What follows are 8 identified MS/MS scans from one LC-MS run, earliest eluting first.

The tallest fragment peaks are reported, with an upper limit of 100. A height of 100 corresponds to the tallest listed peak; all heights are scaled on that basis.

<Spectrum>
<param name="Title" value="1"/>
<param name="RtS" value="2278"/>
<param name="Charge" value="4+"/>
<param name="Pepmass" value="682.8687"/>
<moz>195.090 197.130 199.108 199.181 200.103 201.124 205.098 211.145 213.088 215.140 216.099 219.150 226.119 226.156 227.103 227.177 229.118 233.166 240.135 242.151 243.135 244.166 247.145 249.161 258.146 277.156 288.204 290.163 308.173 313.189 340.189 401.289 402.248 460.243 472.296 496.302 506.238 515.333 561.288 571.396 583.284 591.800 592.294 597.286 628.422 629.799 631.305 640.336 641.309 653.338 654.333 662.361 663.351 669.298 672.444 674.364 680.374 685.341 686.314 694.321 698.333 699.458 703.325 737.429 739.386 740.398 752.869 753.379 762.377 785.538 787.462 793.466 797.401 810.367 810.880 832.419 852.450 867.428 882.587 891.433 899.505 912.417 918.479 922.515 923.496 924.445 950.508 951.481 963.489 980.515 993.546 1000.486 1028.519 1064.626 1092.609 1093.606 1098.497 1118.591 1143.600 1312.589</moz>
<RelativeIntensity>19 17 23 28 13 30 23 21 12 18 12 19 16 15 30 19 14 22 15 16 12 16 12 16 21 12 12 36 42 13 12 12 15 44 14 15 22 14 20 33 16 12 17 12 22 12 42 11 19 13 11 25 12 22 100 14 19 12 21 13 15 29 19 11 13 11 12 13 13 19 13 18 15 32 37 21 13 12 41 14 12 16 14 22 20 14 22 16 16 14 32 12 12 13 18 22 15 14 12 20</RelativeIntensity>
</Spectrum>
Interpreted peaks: y2 = 288.204; b3-18 = 290.163; b3 = 308.173; y3 = 401.289; b9-17^2+ = 506.238; y5 = 571.396; b11^2+ = 629.799; y6 = 672.444; b12-18^2+ = 694.321; b12^2+ = 703.325; b13^2+ = 752.869; y7 = 785.538; b14^2+ = 810.367; y8 = 882.587; b8 = 891.433
Top hit: GLHPNKEDHETFVDINPLTGIILR
Confidence in the match: confident
Bonds covered: 12 of 23
Organism: Cavia porcellus
Likely co-fragmented peptide: REPLPSLEAVYLITPSEK (3+, m/z 681.38): y4 = 460.243; y5 = 561.288; b6 = 680.374; y7 = 787.462; b7 = 793.466; b9 = 993.546; b10 = 1092.609

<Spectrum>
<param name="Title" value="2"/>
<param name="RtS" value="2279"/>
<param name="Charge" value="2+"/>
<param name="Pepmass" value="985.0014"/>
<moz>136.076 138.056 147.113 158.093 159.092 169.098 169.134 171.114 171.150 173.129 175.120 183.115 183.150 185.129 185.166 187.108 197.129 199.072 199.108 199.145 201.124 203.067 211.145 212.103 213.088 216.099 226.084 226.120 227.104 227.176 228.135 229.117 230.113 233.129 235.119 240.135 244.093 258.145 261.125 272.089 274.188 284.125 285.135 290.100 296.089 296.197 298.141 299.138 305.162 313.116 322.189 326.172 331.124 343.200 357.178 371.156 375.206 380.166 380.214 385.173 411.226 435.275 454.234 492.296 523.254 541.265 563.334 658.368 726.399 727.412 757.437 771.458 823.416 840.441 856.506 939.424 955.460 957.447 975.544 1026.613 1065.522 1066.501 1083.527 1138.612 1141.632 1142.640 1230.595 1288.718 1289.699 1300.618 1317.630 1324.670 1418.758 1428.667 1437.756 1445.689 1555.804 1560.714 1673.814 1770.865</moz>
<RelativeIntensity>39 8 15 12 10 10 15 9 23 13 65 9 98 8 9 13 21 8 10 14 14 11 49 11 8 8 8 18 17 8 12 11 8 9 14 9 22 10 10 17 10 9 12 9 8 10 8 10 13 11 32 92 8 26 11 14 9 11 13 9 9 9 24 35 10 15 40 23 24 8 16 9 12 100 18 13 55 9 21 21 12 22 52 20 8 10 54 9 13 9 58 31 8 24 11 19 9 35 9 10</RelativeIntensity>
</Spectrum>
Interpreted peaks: immonium Y = 136.076; y1-17 = 158.093; int VP-28 = 169.134; int GI = 171.114; a2 = 171.150; y1 = 175.120; int PL-28 = 183.150; int VP = 197.129; b2 = 199.145; int LD-28 = 201.124; int PL = 211.145; int QS = 216.099; int LD = 229.117; int DQ = 244.093; b3 = 296.197; y2-17 = 305.162; int DQS-18 = 313.116; y2 = 322.189; int PLD = 326.172; int DQS = 331.124; int LDQ = 357.178; y3 = 435.275; int PLDQ = 454.234; y4 = 492.296; int PLDQS = 541.265; y5 = 563.334; y6 = 726.399; y7-17 = 823.416; y7 = 840.441; y8 = 955.460; y9-18 = 1065.522; y9-17 = 1066.501; y9 = 1083.527; y10 = 1230.595; y11 = 1317.630; y12-17 = 1428.667; y12 = 1445.689; y13 = 1560.714; y14 = 1673.814; y15 = 1770.865
Top hit: VVPLDQSFQDNYAGIFR
Confidence in the match: confident
Bonds covered: 15 of 16
Organism: Cavia porcellus

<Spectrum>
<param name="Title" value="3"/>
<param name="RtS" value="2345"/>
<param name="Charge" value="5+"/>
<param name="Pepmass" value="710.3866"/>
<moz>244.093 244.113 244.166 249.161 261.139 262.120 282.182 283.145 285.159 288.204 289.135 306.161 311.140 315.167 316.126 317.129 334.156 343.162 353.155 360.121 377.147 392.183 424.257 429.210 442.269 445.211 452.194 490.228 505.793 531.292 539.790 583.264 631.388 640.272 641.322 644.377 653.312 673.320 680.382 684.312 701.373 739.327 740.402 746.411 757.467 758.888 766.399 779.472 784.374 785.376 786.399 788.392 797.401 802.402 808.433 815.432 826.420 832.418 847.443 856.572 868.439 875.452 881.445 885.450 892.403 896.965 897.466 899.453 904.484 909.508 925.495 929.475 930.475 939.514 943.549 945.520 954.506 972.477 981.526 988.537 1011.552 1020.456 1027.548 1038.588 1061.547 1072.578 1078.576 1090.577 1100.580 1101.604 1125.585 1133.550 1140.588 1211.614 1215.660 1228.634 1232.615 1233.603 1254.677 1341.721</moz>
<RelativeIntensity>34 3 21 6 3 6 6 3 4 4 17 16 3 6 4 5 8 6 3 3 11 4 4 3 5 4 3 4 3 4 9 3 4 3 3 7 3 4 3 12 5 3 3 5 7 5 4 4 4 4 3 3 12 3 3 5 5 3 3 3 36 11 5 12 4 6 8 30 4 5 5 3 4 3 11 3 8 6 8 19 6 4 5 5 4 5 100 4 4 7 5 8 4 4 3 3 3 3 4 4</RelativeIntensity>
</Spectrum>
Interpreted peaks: b2-18 = 244.113; b2 = 262.120; b3-17 = 360.121; b3 = 377.147; b4 = 490.228; y5 = 641.322; y6 = 788.392; y14^2+ = 847.443; y7 = 885.450; y16^2+ = 954.506; y8 = 972.477; y9 = 1100.580; y10-17 = 1211.614; b22-18^2+ = 1215.660; y10 = 1228.634; y11 = 1341.721
Top hit: FNDLGEGHFKGLVLITLSQHLQKSPFEEHVK
Confidence in the match: fairly confident
Bonds covered: 12 of 30
Organism: Cavia porcellus
Likely co-fragmented peptide: WFYIDFGGLKPSGSEPTPK (3+, m/z 709.36): y2 = 244.166; b2 = 334.156; y4 = 442.269; y8 = 802.402; y9 = 899.453; y10 = 1027.548; y13 = 1254.677

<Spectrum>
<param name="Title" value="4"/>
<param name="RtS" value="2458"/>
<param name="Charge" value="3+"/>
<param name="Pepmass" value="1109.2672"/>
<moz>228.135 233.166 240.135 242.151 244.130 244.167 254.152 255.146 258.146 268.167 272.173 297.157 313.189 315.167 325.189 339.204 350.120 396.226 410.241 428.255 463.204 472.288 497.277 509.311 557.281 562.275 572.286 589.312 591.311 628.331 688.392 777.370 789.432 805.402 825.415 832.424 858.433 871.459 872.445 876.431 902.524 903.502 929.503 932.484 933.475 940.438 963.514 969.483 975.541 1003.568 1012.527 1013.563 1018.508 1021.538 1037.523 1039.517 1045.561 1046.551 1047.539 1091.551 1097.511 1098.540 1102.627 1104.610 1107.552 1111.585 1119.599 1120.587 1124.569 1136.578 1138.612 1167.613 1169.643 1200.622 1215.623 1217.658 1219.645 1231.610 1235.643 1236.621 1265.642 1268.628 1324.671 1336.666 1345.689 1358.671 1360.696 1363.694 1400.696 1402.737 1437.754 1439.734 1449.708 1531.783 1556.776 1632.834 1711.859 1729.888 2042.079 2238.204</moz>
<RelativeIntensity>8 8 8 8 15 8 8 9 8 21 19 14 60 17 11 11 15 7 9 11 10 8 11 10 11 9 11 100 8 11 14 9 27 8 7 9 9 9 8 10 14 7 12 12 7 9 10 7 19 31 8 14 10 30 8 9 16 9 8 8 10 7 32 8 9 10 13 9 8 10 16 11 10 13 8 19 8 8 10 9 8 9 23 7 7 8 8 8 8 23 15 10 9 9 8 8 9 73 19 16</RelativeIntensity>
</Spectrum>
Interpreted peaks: int AVS-18 = 240.135; int AAV = 242.151; int TAA = 244.130; int VPG = 254.152; y2-17 = 255.146; int AVS = 258.146; b3-18 = 268.167; y2 = 272.173; int PSK = 313.189; int TAAA = 315.167; b4-18 = 339.204; int SMM = 350.120; b5-18 = 410.241; b5 = 428.255; int SMMI = 463.204; b6-18 = 509.311; y5-17 = 572.286; y5 = 589.312; y6 = 688.392; y7 = 789.432; b9-18 = 858.433; b9 = 876.431; y8 = 902.524; y17^2+ = 929.503; y9 = 1003.568; y19-18^2+ = 1012.527; y19^2+ = 1021.538; b21-17^2+ = 1046.551; y10 = 1102.627; y21^2+ = 1119.599; b12-18 = 1167.613; y11-17 = 1200.622; y11 = 1217.658; b27-17^2+ = 1360.696; y13 = 1402.737; b29-17^2+ = 1437.754; y14 = 1531.783; y15 = 1632.834; y16-18 = 1711.859; y16 = 1729.888; y19 = 2042.079; y21 = 2238.204
Top hit: LTAAAVSMMIVPVPSKPTEGQDVTLTVPGYPR
Confidence in the match: confident
Bonds covered: 17 of 31
Organism: Cavia porcellus

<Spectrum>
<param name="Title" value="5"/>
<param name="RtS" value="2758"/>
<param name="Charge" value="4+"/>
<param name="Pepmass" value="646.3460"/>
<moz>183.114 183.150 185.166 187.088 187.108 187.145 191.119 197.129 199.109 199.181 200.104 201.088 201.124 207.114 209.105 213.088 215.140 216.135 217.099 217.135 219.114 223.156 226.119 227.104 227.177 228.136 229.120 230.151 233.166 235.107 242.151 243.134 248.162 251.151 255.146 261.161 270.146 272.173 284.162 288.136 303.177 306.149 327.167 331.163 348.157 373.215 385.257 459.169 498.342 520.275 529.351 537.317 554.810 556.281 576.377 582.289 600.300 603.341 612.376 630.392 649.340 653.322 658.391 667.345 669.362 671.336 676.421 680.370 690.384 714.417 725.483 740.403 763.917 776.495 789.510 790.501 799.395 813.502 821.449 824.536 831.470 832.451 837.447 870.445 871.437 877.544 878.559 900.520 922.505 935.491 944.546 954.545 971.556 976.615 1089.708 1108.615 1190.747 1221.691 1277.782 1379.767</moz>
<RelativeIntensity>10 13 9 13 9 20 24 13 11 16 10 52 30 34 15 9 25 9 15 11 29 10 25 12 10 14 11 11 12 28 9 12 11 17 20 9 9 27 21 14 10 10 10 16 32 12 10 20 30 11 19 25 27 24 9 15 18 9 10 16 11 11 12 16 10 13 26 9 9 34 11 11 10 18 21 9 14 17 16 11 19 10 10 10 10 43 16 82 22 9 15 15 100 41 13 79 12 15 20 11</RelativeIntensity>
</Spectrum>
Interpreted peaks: b2-17 = 199.109; b2 = 216.135; y2-17 = 255.146; int PAT = 270.146; y2 = 272.173; b7-18^2+ = 327.167; b3 = 331.163; y3 = 385.257; y4 = 498.342; y10^2+ = 554.810; b6-18 = 582.289; b6 = 600.300; b7-18 = 653.322; b7 = 671.336; y13^2+ = 690.384; y6 = 714.417; y14^2+ = 763.917; b8 = 799.395; y23^3+ = 832.451; b9 = 870.445; y8 = 900.520; y9 = 971.556; y10 = 1108.615; y11 = 1221.691; y13 = 1379.767
Top hit: SKDPATAQAWFSAIHASVSELLPR
Confidence in the match: confident
Bonds covered: 17 of 23
Organism: Cavia porcellus
Likely co-fragmented peptide: AEFAEISTIVTSLTKVTK (3+, m/z 646.71): b2 = 201.088; y2 = 248.162; b3 = 348.157; y5 = 576.377; y7 = 776.495; y8 = 877.544; y11 = 1190.747

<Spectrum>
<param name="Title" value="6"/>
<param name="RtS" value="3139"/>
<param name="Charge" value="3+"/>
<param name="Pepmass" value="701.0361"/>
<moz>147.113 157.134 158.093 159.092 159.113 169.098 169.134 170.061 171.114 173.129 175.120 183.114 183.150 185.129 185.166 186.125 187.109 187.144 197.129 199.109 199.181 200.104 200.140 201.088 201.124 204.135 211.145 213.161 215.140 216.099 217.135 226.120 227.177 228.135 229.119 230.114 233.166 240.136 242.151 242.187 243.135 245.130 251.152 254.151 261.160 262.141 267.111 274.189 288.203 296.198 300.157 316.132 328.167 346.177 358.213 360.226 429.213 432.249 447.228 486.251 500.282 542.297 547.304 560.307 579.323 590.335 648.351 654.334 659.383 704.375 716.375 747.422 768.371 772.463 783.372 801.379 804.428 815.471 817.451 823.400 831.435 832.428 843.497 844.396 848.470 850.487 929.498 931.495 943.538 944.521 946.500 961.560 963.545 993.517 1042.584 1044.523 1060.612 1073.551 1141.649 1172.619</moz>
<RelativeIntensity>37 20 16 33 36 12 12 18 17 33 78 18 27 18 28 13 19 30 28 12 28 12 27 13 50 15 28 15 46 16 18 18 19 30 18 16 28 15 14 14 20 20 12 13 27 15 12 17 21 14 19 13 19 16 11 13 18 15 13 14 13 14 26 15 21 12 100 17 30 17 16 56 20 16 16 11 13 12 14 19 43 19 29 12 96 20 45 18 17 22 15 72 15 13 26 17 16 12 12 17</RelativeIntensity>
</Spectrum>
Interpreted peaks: y1 = 147.113; a2 = 171.114; b2 = 199.109; b3-18 = 328.167; b3 = 346.177; y3 = 360.226; b4-18 = 429.213; b4 = 447.228; b5-18 = 542.297; b5 = 560.307; y5-64 = 590.335; y5 = 654.334; b6 = 659.383; y6-64 = 704.375; y6 = 768.371; b8 = 831.435; b9 = 944.521; y8-64 = 946.500; b10-18 = 1073.551
Top hit: TPFTLVGDIFELNFM[Oxidation]NVK
Confidence in the match: fairly confident
Bonds covered: 11 of 17
Organism: Cavia porcellus

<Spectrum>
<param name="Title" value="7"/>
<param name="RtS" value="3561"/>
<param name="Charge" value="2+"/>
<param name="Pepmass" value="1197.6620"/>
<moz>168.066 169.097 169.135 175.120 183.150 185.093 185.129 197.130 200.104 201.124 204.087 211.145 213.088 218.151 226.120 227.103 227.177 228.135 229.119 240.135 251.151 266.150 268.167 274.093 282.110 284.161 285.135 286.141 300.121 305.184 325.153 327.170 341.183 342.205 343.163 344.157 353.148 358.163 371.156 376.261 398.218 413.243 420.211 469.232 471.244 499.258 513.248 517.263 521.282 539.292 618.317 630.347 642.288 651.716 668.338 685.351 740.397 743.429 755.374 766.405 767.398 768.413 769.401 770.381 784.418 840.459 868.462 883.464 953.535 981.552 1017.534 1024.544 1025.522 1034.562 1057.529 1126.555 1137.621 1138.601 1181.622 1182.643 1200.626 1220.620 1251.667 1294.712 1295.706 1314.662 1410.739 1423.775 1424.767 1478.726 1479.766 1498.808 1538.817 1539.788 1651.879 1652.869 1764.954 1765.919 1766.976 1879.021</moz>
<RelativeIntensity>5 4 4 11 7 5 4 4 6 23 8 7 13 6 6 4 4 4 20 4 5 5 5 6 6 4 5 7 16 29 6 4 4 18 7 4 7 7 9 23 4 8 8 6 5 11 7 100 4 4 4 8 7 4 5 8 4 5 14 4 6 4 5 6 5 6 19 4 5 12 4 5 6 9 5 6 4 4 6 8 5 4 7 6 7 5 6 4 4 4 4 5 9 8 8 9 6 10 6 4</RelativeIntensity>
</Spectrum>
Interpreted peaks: a2 = 201.124; y2 = 218.151; b2 = 229.119; int PDS-18 = 282.110; int PDS = 300.121; y3 = 305.184; b3 = 342.205; int ATNG = 344.157; int IDE = 358.163; int PDSA = 371.156; int IHF = 398.218; b4 = 413.243; y4 = 420.211; int IDEL = 471.244; y5-18 = 499.258; int HFID = 513.248; y5 = 517.263; y6 = 630.347; b7-17 = 668.338; b7 = 685.351; y13-18^2+ = 740.397; y7 = 743.429; b8-18 = 766.405; b8-17 = 767.398; b8 = 784.418; b10-17 = 1017.534; b10 = 1034.562; b11 = 1181.622; b12 = 1294.712; b12 M+1 = 1295.706; y13-18 = 1479.766; b15 = 1651.879; b15 M+1 = 1652.869; b16 = 1764.954; y16 = 1766.976
Top hit: DILATNGVIHFIDELLIPDSAK
Confidence in the match: confident
Bonds covered: 15 of 21

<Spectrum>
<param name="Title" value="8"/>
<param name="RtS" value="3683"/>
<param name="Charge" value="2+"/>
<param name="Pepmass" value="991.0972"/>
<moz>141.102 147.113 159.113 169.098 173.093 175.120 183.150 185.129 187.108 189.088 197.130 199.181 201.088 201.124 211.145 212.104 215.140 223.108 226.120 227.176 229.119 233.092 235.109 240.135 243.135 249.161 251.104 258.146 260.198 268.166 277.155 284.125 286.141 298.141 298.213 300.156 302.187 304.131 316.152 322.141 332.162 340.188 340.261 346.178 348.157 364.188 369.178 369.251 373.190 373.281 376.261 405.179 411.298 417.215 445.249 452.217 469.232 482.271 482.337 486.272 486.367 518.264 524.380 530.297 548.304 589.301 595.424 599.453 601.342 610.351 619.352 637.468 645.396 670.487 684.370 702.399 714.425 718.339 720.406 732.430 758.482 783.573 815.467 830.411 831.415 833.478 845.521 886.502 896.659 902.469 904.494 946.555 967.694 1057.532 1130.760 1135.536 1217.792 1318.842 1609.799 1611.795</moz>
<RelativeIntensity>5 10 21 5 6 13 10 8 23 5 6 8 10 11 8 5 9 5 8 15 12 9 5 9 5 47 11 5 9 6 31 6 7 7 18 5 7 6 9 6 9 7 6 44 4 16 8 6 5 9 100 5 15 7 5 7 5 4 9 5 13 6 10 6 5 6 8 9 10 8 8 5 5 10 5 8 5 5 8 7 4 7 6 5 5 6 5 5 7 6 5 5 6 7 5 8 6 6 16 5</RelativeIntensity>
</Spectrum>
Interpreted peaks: y1 = 147.113; a2 = 249.161; y2 = 260.198; b2 = 277.155; int SVE-18 = 298.141; int ALL = 298.213; int VEA = 300.156; int SYA-18 = 304.131; int SVE = 316.152; int SYA = 322.141; int LLL = 340.261; b3-18 = 346.178; b3 = 364.188; int ALLA = 369.251; y3 = 373.281; int LLAL = 411.298; b4-18 = 445.249; y4 = 486.367; y5 = 599.453; y6 = 670.487; y7 = 783.573; y8 = 896.659; y9 = 967.694; y10 = 1130.760; y11 = 1217.792; y12 = 1318.842
Top hit: LYSVEATSYALLALLLLK
Confidence in the match: confident
Bonds covered: 14 of 17
Organism: Cavia porcellus

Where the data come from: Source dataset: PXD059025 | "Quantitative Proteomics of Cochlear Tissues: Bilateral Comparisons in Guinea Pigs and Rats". Species listed for the study: Rattus norvegicus and Cavia porcellus. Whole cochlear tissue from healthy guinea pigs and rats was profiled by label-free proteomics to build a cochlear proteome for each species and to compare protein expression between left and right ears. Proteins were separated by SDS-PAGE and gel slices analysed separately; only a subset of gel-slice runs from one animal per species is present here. Conditions of this sample: run type: fraction series; material: cochlea (whole tissue); health: healthy; extract: SDS-PAGE in-gel trypsin digest; fraction: gel slice 4. The proteins underwent trypsin digestion. The peptide ions were fragmented by HCD; the mass spectrometer was Q Exactive.